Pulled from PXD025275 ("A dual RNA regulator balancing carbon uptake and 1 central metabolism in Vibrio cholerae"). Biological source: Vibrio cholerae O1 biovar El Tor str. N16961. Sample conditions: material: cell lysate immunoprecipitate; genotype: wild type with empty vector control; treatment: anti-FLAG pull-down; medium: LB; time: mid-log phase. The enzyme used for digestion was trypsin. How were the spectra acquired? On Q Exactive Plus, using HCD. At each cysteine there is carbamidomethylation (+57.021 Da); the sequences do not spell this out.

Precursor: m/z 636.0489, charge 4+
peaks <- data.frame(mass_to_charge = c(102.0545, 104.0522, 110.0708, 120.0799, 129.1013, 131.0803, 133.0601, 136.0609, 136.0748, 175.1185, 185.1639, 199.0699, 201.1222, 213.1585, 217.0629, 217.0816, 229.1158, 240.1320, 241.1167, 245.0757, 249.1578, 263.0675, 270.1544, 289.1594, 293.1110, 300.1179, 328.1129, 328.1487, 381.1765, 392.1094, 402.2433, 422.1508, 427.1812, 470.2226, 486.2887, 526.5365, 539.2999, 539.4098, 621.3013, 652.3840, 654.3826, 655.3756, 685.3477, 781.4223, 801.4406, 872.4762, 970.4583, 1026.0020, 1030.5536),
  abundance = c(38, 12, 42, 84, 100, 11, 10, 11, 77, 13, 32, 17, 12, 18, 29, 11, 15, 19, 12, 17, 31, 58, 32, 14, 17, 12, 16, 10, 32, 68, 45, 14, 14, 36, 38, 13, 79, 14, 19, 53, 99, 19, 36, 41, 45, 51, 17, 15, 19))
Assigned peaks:
175.1185 → y1
289.1594 → y2
402.2433 → y3
539.2999 → y4
270.1544 → y4++
652.3840 → y5
781.4223 → y6
621.3013 → y11++
685.3477 → y12++
1026.0020 → y17++
263.0675 → b2
392.1094 → b3
199.0699 → b2-CH4SO
328.1129 → b3-CH4SO
427.1812 → b4-CH4SO
185.1639 → int VI-CO
201.1222 → int EV-CO
213.1585 → int VI
217.0816 → int DE-CO
229.1158 → int EV
245.0757 → int DE
293.1110 → int YE
422.1508 → int YEE
102.0545 → imm(E)
104.0522 → imm(M)
110.0708 → imm(H)
120.0799 → imm(F)
136.0748 → imm(Y)
Match: M[+15.9949]DEVIYEEFKGTGNMELHLNR
Probability correct: 99%
Modifications: oxidation on M1
Molecular formula: C109H169N29O37S2
Calculated monoisotopic mass: 2540.1676 Da
Precursor error: -0.4 ppm
Share of listed intensity explained: 59%
Cleavages seen: 11 of 20
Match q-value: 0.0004